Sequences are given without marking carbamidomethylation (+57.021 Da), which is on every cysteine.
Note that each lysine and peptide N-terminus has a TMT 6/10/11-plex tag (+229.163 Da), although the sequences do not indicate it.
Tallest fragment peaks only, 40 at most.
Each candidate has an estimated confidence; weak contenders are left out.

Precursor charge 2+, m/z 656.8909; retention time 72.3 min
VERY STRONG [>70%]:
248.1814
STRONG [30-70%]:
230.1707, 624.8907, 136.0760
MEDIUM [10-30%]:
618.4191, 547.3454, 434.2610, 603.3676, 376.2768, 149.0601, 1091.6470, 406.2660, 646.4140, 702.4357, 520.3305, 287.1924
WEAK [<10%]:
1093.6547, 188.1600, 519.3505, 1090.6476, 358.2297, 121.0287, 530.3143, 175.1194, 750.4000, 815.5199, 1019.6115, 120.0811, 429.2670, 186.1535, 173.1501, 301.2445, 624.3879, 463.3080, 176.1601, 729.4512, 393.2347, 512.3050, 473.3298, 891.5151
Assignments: 376.2768 y1 | 463.3080 y2 | 520.3305 y3 | 287.1924 b1 | 434.2610 b2 | 547.3454 b3 | 646.4140 b4 | 603.3676 y4-CH4SO | 702.4357 y5-CH4SO | 815.5199 y6-CH4SO | 729.4512 b5-CH4SO | 406.2660 a2 | 519.3505 a3 | 618.4191 a4 | 624.8907 prec-CH4SO++ | 120.0811 immonium F | 230.1707 cleaved tag
Hits:
* GFLVM[Oxidation]GSK - 0.99
Calculated mass: 1311.7626 Da
Error: +3.5 ppm
Intensity explained: 54%
Neutral mass: 1311.767 Da
Stretches of unproven order: none

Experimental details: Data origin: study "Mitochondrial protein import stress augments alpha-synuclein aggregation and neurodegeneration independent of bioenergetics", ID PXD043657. Sample organism: Mus musculus. Recorded for this sample: material: spinal cord, Triton X-100 insoluble fraction; extract: 0.5% Triton X-100 insoluble fraction. Enzyme: trypsin. Acquired on Orbitrap Fusion Lumos.